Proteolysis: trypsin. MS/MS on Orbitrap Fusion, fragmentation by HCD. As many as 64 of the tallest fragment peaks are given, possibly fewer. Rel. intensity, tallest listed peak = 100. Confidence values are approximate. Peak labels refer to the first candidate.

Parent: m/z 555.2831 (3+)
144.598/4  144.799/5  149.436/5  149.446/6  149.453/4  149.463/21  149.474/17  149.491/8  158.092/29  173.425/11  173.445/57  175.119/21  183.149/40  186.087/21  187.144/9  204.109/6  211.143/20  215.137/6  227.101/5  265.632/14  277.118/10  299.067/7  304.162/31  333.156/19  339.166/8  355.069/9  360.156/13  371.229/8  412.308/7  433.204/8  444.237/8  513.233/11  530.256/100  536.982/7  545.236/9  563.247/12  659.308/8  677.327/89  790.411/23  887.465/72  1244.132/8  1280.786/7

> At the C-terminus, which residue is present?
R = arginine.

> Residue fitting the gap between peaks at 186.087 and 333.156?
The residue mass of phenylalanine (F) is 147.068, which matches the gap of 147.069.

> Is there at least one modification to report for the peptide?
No reportable modification.

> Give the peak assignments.
y1 +R (175.119) | y2 +E (304.162) | y3 +E (433.204) | y4 +P (530.256) | y4++ (265.632) | y5 +F (677.327) | y5++ (339.166) | y6 +I (790.411) | y7 +P (887.465) | y7++ (444.237) | b2 +NA (186.087) | b3 +F (333.156) | b5 +ET (563.247) | y4-NH3 (513.233) | b5-H2O (545.236) | b6-NH3 (659.308) | a2 (158.092) | PI-CO internal (183.149) | TL-CO internal (187.144) | PI internal (211.143) | TL internal (215.137) | PE internal (227.101) | FE internal (277.118)

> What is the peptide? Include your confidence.
1) NAFETLTPIFPEER [secure]

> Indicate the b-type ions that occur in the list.
b2, b3 and b5.

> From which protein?
Transcription termination factor Rho (rho, Q180Y6), residues 244 to 257.

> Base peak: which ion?
m/z 530.256 is assigned as y4, that is, the last 4 residues (PEER), charge 1+.

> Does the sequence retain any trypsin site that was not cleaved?
No missed cleavages.